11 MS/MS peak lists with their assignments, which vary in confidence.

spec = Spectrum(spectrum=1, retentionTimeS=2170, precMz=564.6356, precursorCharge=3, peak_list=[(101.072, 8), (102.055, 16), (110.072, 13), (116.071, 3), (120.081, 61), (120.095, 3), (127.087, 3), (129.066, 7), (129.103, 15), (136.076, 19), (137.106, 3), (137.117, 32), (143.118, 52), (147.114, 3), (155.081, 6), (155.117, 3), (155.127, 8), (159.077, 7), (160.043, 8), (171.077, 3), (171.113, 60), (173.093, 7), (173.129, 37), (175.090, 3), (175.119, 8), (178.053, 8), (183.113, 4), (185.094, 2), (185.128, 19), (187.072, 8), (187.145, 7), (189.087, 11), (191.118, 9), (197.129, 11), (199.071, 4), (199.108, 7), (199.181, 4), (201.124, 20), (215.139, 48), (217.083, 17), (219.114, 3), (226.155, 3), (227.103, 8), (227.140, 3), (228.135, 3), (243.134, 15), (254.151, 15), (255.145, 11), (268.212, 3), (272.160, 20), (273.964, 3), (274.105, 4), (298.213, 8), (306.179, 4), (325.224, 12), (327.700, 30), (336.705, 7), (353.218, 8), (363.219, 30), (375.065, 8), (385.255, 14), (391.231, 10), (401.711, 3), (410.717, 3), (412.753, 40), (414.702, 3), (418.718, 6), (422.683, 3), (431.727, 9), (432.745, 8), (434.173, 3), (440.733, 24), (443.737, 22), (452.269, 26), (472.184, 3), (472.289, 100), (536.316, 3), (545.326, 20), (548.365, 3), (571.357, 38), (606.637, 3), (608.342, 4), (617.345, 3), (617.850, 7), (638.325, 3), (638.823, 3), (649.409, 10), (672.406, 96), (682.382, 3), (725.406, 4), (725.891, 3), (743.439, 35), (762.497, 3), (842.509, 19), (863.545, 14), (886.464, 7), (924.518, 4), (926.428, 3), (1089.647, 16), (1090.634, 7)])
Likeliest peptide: LESEGSPETLTNLR[Label:13C(6)15N(4)]K[Label:13C(6)15N(2)] - more likely than not, 65%
Peak labels: imm. E 102.055; y1-18 137.117; y1 155.127; a2 215.139; b2 243.134; y9-18^2 536.316; y9^2 545.326; y4 548.365; y11-18^2 608.342; y11^2 617.345; y5 649.409; y6 762.497; y7 863.545; y9 1089.647

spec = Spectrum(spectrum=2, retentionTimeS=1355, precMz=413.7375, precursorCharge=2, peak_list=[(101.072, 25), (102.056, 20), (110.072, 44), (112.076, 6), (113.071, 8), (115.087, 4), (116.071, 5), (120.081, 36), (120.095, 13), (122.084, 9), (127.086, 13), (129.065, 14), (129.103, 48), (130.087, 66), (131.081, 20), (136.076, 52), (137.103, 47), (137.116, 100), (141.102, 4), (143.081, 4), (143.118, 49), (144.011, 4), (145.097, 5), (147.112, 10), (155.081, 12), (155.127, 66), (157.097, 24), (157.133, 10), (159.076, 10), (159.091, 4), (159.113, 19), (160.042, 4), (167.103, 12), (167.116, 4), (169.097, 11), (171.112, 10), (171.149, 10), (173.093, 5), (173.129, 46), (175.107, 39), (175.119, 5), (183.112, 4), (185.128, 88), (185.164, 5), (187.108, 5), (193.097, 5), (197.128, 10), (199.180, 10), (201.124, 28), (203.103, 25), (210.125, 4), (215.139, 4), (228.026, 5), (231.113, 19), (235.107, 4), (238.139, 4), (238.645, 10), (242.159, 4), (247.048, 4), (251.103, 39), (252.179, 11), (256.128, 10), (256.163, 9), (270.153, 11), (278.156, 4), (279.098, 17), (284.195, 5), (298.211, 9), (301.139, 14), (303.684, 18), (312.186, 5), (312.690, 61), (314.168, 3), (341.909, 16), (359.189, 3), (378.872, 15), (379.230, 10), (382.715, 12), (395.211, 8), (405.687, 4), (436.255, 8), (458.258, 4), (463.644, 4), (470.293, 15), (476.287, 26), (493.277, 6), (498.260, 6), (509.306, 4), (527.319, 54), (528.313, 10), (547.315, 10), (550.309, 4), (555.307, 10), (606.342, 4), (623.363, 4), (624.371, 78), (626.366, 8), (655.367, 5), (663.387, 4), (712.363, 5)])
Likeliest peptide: TTPGTLAR[Label:13C(6)15N(4)] - almost certain, 99%
Calculated mass: 825.4584 Da
Mass error: +2.5 ppm
Intensity explained: 24%
Backbone bonds with an ion: 5 of 7
Protein: Cleavage and polyadenylation specificity factor subunit 2 (CPSF2, Q9P2I0)
Peak labels: y1-18 167.116; a2 175.107; y1 185.128; b2 203.103; int TPG 256.128; y2 256.163; y6-18^2 303.684; y6^2 312.690; y4 470.293; y5-18 509.306; y5 527.319; y6 624.371

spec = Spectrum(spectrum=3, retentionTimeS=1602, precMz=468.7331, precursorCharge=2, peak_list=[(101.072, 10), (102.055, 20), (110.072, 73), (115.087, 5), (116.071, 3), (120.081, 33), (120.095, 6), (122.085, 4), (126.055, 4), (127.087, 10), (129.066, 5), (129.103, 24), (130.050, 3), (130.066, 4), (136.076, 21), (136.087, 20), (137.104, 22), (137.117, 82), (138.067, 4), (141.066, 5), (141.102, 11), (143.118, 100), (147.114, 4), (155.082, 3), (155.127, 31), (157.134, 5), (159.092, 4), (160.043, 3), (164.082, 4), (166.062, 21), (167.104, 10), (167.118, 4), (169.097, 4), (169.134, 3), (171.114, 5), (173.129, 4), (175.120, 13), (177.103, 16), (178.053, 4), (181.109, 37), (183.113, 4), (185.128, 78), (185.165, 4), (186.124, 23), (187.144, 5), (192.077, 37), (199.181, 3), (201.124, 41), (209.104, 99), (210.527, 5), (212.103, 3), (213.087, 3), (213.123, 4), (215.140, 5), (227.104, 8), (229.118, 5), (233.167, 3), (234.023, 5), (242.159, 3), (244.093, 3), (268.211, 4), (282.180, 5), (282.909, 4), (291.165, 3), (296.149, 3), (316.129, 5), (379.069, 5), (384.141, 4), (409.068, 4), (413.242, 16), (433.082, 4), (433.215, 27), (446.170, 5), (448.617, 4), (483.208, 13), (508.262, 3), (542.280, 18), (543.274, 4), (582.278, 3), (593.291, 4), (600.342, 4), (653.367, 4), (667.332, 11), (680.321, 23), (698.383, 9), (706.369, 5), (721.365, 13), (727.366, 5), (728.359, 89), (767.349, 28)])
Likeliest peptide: AHWEVER[Label:13C(6)15N(4)] - almost certain, 98%
Calculated mass: 935.4489 Da
Mass error: +2.9 ppm
Intensity explained: 35%
Backbone bonds with an ion: 5 of 6
Protein: Striatin-3 (STRN3, Q13033)
Peak labels: imm. E 102.055; imm. H 110.072; imm. W 159.092; y1-18 167.118; a2 181.109; y1 185.128; b2 209.104; y3 413.242; y6^2 433.215; y4 542.280; y5 728.359

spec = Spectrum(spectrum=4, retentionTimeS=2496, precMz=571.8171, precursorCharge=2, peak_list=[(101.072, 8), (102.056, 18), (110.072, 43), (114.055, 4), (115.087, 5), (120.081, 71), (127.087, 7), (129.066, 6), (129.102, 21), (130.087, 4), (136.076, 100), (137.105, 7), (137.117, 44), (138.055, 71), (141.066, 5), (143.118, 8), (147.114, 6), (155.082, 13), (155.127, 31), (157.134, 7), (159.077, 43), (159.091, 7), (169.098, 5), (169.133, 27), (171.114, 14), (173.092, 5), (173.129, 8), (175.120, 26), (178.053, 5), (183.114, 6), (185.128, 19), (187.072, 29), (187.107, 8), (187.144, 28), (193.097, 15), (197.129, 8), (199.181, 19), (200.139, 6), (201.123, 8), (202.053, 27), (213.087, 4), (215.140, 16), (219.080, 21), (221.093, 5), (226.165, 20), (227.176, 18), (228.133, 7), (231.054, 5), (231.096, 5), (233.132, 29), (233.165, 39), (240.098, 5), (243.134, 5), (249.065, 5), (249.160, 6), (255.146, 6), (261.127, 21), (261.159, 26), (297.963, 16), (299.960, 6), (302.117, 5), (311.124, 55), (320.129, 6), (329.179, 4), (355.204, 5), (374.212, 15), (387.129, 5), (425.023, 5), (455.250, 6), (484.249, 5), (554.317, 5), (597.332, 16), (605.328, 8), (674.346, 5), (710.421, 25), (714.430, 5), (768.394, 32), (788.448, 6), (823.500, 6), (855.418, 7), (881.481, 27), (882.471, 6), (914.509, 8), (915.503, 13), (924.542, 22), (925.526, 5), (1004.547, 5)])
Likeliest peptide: AM[Oxidation]TILLEEAK[Label:13C(6)15N(2)] - highly likely, 90%
Calculated mass: 1141.6144 Da
Mass error: +4.6 ppm
Intensity explained: 17%
Backbone bonds with an ion: 8 of 9
Protein: Double-stranded RNA-specific adenosine deaminase (ADAR, P55265)
Peak labels: imm. E 102.056; y1-18 137.117; b2-64 155.082; y1 155.127; b2 219.080; y2 226.165; b3-18 302.117; b3 320.129; y3 355.204; y4 484.249; y5 597.332; y6 710.421; y7 823.500; y8 924.542

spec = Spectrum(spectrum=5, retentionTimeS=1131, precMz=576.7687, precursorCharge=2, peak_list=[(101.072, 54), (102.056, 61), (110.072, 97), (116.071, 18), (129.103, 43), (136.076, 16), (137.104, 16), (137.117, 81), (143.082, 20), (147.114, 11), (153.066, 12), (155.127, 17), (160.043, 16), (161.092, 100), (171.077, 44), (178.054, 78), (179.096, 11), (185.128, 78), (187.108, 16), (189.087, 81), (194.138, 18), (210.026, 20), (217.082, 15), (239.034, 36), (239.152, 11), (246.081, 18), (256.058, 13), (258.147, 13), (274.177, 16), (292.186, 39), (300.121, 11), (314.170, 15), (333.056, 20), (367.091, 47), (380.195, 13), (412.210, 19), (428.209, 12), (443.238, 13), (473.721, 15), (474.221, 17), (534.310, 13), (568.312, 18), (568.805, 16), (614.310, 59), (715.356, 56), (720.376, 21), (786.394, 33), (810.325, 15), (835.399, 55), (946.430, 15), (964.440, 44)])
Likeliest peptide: TSEDADELHK[Label:13C(6)15N(2)] - almost certain, 99%
Calculated mass: 1151.5186 Da
Mass error: +3.7 ppm
Intensity explained: 46%
Backbone bonds with an ion: 6 of 9
Protein: Nuclear pore complex protein Nup50 (NUP50, Q9UKX7)
Peak labels: imm. E 102.056; imm. H 110.072; y1-18 137.117; y1 155.127; a2 161.092; b2-18 171.077; b2 189.087; y2-18 274.177; y2 292.186; b3-18 300.121; int ELH 380.195; y8-18^2 473.721; y8-17^2 474.221; y4 534.310; y6 720.376; y7 835.399; y8-18 946.430; y8 964.440

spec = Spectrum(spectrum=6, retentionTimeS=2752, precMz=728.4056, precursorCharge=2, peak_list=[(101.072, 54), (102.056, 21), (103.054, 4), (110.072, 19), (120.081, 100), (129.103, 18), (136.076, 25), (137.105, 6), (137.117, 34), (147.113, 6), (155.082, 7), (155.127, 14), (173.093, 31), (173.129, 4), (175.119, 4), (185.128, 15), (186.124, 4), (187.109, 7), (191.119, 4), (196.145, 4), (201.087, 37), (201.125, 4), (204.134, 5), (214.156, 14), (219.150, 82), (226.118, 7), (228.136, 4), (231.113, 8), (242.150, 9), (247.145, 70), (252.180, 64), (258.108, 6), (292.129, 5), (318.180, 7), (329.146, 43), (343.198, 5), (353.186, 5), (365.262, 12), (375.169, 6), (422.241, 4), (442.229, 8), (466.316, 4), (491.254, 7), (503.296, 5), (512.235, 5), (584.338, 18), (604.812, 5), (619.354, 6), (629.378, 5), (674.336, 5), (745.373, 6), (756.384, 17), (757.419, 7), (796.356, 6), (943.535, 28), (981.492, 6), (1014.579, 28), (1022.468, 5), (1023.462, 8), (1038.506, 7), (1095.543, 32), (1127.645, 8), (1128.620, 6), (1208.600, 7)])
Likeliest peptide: AEQLASVQYTLPK[Label:13C(6)15N(2)] - almost certain, 99%
Calculated mass: 1454.7860 Da
Mass error: +7.3 ppm
Intensity explained: 42%
Backbone bonds with an ion: 10 of 12
Protein: Tight junction protein 1 (TJP1, Q07157)
Peak labels: imm. Q 101.072; imm. E 102.056; imm. Y 136.076; y1-18 137.117; y1 155.127; a2 173.093; b2 201.087; y2 252.180; b3 329.146; y3 365.262; b4 442.229; y4 466.316; y11-18^2 619.354; y5 629.378; y6 757.419; y8 943.535; y9 1014.579; y10 1127.645

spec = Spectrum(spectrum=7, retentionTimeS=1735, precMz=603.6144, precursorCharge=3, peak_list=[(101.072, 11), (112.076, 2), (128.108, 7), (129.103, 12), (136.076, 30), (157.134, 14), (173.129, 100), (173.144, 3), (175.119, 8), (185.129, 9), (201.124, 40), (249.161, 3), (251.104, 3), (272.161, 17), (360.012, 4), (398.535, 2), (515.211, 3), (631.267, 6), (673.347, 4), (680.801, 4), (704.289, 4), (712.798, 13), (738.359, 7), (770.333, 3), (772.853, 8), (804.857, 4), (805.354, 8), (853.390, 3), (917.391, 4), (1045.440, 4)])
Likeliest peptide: TVAIYSEQDTGQM[Oxidation]H[Carbamidomethyl]R - about even, 55%; alternatively TVAIYSEQD[Carbamidomethyl]TGQM[Oxidation]HR - less likely, 20%
The site of the modification is ambiguous.
Peak labels for the first candidate: imm. Q 101.072; imm. Y 136.076; int AI-28 157.134; a2 173.129; y1 175.119; int AI 185.129; b2 201.124; int YS 251.104; b3 272.161; y10^2 631.267; y11-64^2 680.801; y11-17^2 704.289; y11^2 712.798; y13^2 804.857; y13^2 iso1 805.354; y7-64 853.390; y7 917.391

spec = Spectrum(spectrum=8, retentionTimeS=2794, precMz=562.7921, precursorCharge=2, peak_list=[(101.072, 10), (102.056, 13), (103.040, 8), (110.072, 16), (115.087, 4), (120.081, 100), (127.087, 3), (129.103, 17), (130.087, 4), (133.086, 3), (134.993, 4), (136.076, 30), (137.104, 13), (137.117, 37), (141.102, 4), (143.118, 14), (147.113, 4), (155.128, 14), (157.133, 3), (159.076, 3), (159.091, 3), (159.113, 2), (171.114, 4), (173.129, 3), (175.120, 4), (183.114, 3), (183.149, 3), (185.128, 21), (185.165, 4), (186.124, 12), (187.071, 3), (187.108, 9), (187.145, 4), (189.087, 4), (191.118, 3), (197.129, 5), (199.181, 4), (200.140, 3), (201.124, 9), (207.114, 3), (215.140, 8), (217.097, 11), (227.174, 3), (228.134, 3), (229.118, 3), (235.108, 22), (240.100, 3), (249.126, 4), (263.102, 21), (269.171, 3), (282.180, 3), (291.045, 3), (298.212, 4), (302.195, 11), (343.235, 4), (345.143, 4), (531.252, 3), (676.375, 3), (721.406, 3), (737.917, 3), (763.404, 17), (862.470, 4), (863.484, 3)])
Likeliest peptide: FDVSSTSVFK[Label:13C(6)15N(2)] - almost certain, 99%
Calculated mass: 1123.5641 Da
Mass error: +4.9 ppm
Intensity explained: 41%
Backbone bonds with an ion: 5 of 9
Protein: Protein Niban 2 (NIBAN2, Q96TA1)
Peak labels: imm. F 120.081; y1-18 137.117; y1 155.128; a2 235.108; b2 263.102; y2 302.195; y6 676.375; y7 763.404; y8 862.470

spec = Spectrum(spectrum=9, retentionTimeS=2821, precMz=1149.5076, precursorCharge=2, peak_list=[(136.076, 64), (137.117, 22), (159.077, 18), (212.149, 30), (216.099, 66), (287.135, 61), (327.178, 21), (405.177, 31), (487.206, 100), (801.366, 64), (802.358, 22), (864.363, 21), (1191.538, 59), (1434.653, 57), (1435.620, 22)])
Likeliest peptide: TGGAYGEDLGADYNLSQVC[Carbamidomethyl]DGK[Label:13C(6)15N(2)] - highly likely, 90%
Calculated mass: 2296.9998 Da
Mass error: +0.4 ppm
Intensity explained: 89%
Backbone bonds with an ion: 9 of 21
Protein: Fatty acid synthase (FASN, P49327)
Peak labels: imm. Y 136.076; y1-18 137.117; b2 159.077; y2 212.149; b3 216.099; b4 287.135; y3 327.178; y4 487.206; y7 801.366; b9 864.363; y10 1191.538; y13 1434.653

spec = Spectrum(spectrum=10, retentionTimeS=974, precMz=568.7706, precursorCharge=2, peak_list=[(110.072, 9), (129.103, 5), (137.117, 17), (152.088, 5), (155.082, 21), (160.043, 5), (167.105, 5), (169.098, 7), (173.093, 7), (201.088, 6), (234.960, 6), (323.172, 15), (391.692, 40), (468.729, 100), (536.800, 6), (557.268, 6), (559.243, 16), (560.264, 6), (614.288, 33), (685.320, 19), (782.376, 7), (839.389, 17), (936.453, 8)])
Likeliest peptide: EAPGPAGGGGGGSR[Label:13C(6)15N(4)] - highly likely, 90%
Calculated mass: 1135.5246 Da
Mass error: +1.8 ppm
Intensity explained: 80%
Backbone bonds with an ion: 6 of 13
Protein: Telomerase RNA component interacting RNase (TRIR, Q9BQ61)
Peak labels: int PG 155.082; int AP 169.098; a2 173.093; b2 201.088; int APGP 323.172; y10^2 391.692; y12^2 468.729; y7 557.268; p-17^2 560.264; y8 614.288; y9 685.320; y10 782.376; y11 839.389; y12 936.453

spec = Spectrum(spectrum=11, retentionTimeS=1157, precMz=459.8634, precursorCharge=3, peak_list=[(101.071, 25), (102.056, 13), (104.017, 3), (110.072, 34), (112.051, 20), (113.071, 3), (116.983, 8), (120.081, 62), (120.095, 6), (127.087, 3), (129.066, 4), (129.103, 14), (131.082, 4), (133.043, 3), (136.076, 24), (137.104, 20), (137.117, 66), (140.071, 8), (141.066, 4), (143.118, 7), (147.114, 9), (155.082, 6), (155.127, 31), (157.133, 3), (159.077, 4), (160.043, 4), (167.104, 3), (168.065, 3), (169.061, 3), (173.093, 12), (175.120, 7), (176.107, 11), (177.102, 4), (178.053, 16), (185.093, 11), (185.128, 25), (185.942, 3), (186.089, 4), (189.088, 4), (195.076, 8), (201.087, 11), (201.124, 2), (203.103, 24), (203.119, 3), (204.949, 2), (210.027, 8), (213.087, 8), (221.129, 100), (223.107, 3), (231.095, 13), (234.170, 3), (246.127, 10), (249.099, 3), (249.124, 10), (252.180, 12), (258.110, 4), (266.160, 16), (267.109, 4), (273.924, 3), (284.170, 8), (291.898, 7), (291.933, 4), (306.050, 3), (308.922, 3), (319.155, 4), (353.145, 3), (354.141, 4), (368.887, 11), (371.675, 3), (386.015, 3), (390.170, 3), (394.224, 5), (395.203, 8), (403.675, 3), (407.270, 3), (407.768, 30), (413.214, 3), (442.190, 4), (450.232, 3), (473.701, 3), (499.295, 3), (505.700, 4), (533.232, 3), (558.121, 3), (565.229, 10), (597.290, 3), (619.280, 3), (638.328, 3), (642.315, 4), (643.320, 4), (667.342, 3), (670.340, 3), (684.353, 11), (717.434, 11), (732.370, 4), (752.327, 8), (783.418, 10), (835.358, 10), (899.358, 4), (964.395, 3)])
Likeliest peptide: TFTEM[Oxidation]DSHEEK[Label:13C(6)15N(2)] - more likely than not, 80%
Peak labels: imm. E 102.056; imm. H 110.072; imm. F 120.081; y1-18 137.117; y1 155.127; a2 221.129; b2 249.124; y2-18 266.160; y2 284.170; y5^2 319.155; int SHE 354.141; y3-18 395.203; y3 413.214; y8-18^2 505.700; y9-64^2 533.232; y9^2 565.229; y5-18 619.280; y6 752.327; y7 899.358

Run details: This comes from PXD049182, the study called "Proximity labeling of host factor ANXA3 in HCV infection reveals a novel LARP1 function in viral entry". Conditions of this sample: organism: Homo sapiens; hepatitis C virus; strain: Huh7.5; material: cell lysate streptavidin pull-down; extract: biotinylated proteins, streptavidin enrichment, in-gel trypsin digest. The peptides result from digestion with trypsin. Acquisition details: instrument Q Exactive, fragmentation HCD.